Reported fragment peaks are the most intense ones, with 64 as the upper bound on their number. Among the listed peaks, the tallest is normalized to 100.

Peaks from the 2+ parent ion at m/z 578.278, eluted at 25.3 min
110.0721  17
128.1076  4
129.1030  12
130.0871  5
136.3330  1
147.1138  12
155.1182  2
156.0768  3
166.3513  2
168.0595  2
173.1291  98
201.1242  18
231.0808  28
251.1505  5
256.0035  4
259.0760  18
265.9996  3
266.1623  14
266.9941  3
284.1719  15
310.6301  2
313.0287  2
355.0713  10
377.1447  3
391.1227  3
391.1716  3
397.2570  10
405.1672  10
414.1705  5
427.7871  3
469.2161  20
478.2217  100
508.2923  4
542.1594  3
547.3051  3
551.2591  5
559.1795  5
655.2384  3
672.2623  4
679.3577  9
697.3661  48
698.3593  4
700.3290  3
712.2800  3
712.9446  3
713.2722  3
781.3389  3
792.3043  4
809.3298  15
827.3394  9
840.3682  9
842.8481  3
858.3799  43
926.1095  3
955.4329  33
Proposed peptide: TVPC[+57.0215]GN[+0.9840]ELHK
ID confidence: 99%
Source protein: Ras-related protein Rab-31 (RAB31, Q13636) | Taxon: Homo sapiens | Measured neutral mass: 1154.541 Da
Identified fragments:
110.0721  17 immonium H
128.1076  4 ?
129.1030  12 y1-H2O
130.0871  5 y1-NH3
136.3330  1 ?
147.1138  12 y1
155.1182  2 ?
156.0768  3 ?
166.3513  2 ?
168.0595  2 ?
173.1291  98 a2
201.1242  18 b2
231.0808  28 ?
251.1505  5 int LH
256.0035  4 ?
259.0760  18 ?
265.9996  3 ?
266.1623  14 y2-H2O
266.9941  3 ?
284.1719  15 y2
310.6301  2 ?
313.0287  2 ?
355.0713  10 ?
377.1447  3 ?
391.1227  3 ?
391.1716  3 ?
397.2570  10 y3
405.1672  10 ?
414.1705  5 ?
427.7871  3 ?
469.2161  20 y8-H2O²⁺
478.2217  100 y8²⁺
508.2923  4 y4-H2O
542.1594  3 ?
547.3051  3 ?
551.2591  5 ?
559.1795  5 int PC[+57.0215]GN[+0.9840]E
655.2384  3 ?
672.2623  4 ?
679.3577  9 ?
697.3661  48 ?
698.3593  4 ?
700.3290  3 ?
712.2800  3 ?
712.9446  3 ?
713.2722  3 ?
781.3389  3 ?
792.3043  4 ?
809.3298  15 ?
827.3394  9 ?
840.3682  9 y7-H2O
842.8481  3 ?
858.3799  43 y7
926.1095  3 ?
955.4329  33 y8

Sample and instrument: This sample is of Homo sapiens origin. The proteins underwent trypsin digestion. The spectra were recorded with HCD fragmentation.